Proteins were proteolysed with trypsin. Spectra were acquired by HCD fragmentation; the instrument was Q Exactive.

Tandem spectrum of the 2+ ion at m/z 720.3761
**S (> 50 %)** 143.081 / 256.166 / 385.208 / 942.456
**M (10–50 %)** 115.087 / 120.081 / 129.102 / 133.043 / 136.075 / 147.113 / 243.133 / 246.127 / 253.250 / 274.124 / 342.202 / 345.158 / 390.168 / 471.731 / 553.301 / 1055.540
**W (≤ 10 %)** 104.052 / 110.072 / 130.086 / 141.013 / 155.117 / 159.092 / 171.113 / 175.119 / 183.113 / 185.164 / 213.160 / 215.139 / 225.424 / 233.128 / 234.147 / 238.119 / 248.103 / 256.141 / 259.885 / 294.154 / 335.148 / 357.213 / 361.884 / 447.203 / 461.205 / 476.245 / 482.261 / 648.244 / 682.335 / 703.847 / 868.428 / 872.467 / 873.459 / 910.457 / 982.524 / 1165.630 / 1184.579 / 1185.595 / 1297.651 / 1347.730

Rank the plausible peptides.
  (+43.01)-VLELPYEASFTK (90%)

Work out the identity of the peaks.
y1 +K 147.113, y4 +SFT 482.261, y5 +A 553.301, y6 +E 682.335, y8 +PY 942.456, y8++ 471.731, y9 +L 1055.540, y10 +E 1184.579, b1 +(+43.01)-V 143.081, b2 +L 256.166, b3 +E 385.208, y1-H2O 129.102, y1-NH3 130.086, a1 115.087, a3 357.213, int(LE-CO) 215.139, int(LE) 243.133, int(PYE) 390.168, int(PYEA) 461.205, imm F 120.081, imm Y 136.075

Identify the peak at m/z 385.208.
That peak, m/z 385.208, is b3: the first 3 residues (VLE), charge 1+.

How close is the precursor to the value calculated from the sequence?
m/z (calc) = 720.3745; error = +2.3 ppm.